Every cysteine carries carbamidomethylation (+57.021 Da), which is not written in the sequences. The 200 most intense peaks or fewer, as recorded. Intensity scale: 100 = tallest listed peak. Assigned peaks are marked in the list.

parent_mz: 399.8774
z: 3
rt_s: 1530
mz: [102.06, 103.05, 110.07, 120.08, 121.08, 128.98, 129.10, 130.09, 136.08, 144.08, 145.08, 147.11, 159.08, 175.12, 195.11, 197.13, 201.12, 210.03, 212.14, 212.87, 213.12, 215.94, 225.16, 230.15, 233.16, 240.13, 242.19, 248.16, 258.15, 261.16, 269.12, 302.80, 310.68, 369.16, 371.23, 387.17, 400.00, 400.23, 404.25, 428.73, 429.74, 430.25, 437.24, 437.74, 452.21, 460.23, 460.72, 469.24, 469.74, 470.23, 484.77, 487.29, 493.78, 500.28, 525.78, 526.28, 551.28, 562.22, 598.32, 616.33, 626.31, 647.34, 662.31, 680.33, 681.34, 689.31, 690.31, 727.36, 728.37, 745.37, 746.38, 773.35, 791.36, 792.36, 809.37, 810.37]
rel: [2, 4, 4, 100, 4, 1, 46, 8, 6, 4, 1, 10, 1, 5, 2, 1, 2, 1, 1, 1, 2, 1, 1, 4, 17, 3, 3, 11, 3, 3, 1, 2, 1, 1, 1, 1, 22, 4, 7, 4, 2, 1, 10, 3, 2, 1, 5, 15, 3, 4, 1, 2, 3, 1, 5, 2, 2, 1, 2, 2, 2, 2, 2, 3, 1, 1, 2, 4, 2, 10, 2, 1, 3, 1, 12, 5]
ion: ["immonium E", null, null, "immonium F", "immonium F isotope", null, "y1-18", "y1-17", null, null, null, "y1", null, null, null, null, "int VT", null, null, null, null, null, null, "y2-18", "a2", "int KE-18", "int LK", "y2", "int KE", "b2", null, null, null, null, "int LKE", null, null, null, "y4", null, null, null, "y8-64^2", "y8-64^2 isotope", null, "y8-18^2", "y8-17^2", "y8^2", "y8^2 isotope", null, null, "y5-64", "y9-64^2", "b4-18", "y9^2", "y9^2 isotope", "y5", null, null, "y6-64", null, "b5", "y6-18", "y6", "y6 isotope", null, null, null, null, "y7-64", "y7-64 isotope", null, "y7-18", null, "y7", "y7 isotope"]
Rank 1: FLKEEM(+15.99)GVTK
Estimated probability: 99%
Alternatives: none in contention
Mods: oxidation on M6 | Elemental formula: C53H88N12O17S | Theoretical neutral mass: 1196.6111 Da | Intensity explained: 76% | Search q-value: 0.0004 | Residues whose order the peaks leave open: G7-V8

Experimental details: Protein digestion was performed with trypsin.